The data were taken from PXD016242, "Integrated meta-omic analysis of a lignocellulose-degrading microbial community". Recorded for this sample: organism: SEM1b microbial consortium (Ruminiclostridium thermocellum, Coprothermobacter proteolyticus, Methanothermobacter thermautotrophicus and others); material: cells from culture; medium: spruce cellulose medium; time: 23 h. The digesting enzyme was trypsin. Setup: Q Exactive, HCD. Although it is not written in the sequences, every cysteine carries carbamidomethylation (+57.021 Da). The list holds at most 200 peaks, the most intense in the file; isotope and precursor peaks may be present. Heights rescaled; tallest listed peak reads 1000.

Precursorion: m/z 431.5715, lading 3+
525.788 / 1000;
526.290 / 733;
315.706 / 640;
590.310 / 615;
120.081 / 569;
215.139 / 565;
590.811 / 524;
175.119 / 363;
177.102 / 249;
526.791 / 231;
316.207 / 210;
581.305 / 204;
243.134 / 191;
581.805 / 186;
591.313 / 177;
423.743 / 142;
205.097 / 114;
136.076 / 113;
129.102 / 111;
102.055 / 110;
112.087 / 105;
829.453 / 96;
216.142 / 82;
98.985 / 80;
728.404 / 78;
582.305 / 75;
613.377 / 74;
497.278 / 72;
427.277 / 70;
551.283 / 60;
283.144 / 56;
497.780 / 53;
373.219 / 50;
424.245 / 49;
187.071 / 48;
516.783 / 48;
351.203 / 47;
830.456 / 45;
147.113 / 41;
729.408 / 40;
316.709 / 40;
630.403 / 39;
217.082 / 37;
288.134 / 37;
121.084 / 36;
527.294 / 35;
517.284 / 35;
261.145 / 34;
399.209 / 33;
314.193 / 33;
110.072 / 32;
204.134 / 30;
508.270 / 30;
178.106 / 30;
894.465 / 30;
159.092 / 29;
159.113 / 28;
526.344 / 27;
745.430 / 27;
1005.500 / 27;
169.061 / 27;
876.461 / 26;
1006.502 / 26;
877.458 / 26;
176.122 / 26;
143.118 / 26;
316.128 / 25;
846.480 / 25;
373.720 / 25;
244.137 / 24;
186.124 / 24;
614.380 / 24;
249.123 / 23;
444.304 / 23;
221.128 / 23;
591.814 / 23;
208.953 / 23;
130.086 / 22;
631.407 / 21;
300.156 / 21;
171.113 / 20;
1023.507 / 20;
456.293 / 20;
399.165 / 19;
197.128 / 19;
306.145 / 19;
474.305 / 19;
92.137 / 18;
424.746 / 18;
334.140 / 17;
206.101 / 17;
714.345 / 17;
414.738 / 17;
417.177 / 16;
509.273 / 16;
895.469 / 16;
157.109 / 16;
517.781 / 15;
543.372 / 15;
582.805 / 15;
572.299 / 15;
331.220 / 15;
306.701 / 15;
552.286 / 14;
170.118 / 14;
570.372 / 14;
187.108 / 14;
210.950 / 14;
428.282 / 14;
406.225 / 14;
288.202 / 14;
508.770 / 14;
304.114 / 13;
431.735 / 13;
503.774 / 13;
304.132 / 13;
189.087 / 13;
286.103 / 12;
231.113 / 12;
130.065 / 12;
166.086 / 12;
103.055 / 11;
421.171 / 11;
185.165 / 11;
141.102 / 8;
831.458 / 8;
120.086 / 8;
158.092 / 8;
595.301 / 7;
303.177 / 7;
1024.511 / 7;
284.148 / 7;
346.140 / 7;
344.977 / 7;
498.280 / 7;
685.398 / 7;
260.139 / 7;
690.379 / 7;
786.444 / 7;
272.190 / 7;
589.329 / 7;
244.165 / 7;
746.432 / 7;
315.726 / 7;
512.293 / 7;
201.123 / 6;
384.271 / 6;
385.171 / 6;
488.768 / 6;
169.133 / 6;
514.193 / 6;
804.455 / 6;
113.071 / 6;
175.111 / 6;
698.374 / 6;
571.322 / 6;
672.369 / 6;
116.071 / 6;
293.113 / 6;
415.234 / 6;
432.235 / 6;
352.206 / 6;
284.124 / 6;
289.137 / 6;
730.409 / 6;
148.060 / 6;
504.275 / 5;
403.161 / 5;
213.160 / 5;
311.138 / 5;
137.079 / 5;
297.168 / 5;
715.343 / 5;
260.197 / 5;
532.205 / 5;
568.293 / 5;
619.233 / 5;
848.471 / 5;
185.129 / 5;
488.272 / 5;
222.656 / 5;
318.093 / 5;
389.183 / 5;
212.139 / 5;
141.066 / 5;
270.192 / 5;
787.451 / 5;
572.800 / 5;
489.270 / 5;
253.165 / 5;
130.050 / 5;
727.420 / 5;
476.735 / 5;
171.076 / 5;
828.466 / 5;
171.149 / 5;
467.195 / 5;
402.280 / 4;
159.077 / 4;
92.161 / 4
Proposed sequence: IEGFTDSVIRR
Reliability: 0.99
Modifications: none
Elemental formula: C56H93N17O18
Precursor error: +3.3 ppm
Intensity explained: 85%
Protein: Aminotransferase (Cthe_2793, A3DJ63)
Measured neutral mass: 1291.693 Da
Marked peaks: y1 (175.12), y2 (331.22), y3 (444.30), y3^2 (222.66), y4 (543.37), y4^2 (272.19), y5 (630.40), y5^2 (315.71), y6 (745.43), y6^2 (373.22), y7 (846.48), y7^2 (423.74), y8^2 (497.28), y9^2 (525.79), y10^2 (590.31), b2 (243.13), b3 (300.16), y1-H2O (157.11), y1-NH3 (158.09), y2-NH3 (314.19), y3-NH3 (427.28), y4-NH3 (526.34), y5-NH3 (613.38), y5-H2O^2 (306.70), y6-H2O (727.42), y6-NH3 (728.40), y7-H2O (828.47), y7-NH3 (829.45), y7-H2O^2 (414.74), y8-H2O^2 (488.27), y8-NH3^2 (488.77), y9-H2O^2 (516.78), y10-H2O^2 (581.31), b10-NH3^2 (551.28), a2 (215.14), int EG-CO (159.08), int SV-CO (159.11), int EG-H2O (169.06), int GF-CO (177.10), int VI-CO (185.17), int EG (187.07), int SV (187.11), int TD-CO (189.09), int GF (205.10), int VI (213.16), int TD (217.08), int FT-CO (221.13), int FT-H2O (231.11), int FT (249.12), int IR (270.19), int TDS-H2O (286.10), int GFT-H2O (288.13), int TDS (304.11), int GFT (306.15), int EGF-H2O (316.13), int EGF (334.14), int GFTD (421.17), int SVIR (456.29), Imm-E (102.06), Imm-R-NH3 (112.09), Imm-F (120.08), Imm-F isotope (121.08), y1 isotope (176.12), int GF-CO isotope (178.11), int GF isotope (206.10), a2 isotope (216.14), b2 isotope (244.14), int GFT-H2O isotope (289.14), y5^2 isotope (316.21), y5^2 2nd isotope (316.71), y6^2 isotope (373.72), y7^2 isotope (424.25), y7^2 2nd isotope (424.75), y3-NH3 isotope (428.28), y8-NH3^2 isotope (489.27), y8^2 isotope (497.78), y8^2 2nd isotope (498.28), y9-H2O^2 isotope (517.28), y9-H2O^2 2nd isotope (517.78), y9^2 isotope (526.29), y9^2 2nd isotope (526.79), y9^2 3rd isotope (527.29), y10-H2O^2 isotope (581.81), y10-H2O^2 2nd isotope (582.31), y10-H2O^2 3rd isotope (582.81), y10^2 isotope (590.81), y10^2 2nd isotope (591.31), y10^2 3rd isotope (591.81), y5-NH3 isotope (614.38), y5 isotope (631.41), y6-NH3 isotope (729.41), y6-NH3 2nd isotope (730.41), y6 isotope (746.43), y7-NH3 isotope (830.46), y7-NH3 2nd isotope (831.46)